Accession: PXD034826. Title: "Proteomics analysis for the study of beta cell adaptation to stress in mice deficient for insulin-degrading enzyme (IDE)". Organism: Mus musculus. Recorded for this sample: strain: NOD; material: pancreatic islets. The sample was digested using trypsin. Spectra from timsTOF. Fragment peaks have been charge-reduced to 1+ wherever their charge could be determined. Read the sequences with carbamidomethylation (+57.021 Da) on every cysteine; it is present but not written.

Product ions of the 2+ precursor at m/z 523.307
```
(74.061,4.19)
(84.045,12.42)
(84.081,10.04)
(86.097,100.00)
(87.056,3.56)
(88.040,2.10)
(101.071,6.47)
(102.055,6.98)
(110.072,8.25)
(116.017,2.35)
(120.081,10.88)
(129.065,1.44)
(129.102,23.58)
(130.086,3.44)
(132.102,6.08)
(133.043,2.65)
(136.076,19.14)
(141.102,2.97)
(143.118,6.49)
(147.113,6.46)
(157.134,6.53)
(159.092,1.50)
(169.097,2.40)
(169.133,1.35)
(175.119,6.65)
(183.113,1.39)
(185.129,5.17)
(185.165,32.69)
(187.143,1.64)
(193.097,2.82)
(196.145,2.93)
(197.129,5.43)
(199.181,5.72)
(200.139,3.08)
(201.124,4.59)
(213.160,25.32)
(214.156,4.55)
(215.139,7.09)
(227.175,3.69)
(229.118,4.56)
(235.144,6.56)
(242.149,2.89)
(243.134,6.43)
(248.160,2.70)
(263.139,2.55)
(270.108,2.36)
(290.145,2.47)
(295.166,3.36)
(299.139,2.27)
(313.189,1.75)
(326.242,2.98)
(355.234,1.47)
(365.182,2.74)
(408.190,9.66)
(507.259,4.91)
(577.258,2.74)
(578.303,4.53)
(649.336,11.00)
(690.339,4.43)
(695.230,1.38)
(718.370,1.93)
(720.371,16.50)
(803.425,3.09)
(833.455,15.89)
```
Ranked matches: {"VLLAAAVCTK": "high, 99%"}
Theoretical neutral mass: 1044.6002 Da | Explained intensity: 61% | Protein's organism: Mus musculus | Order not shown by the fragments: V1-L2
Peak identities: 147.11: y1 +K | 248.16: y2 +T | 408.19: y3 +C | 507.26: y4 +V | 649.34: y6 +AA | 720.37: y7 +A | 833.46: y8 +L | 213.16: b2 +VL | 326.24: b3 +L | 129.10: y1-H2O | 130.09: y1-NH3 | 185.17: a2 | 157.13: internal LA-CO | 185.13: internal LA | 199.18: internal LL-CO | 227.18: internal LL | 242.15: internal AAV | 313.19: internal AAAV | 74.06: imm(T) | 84.08: imm(K-NH3) | 86.10: imm(L/I) | 133.04: imm(C(cam))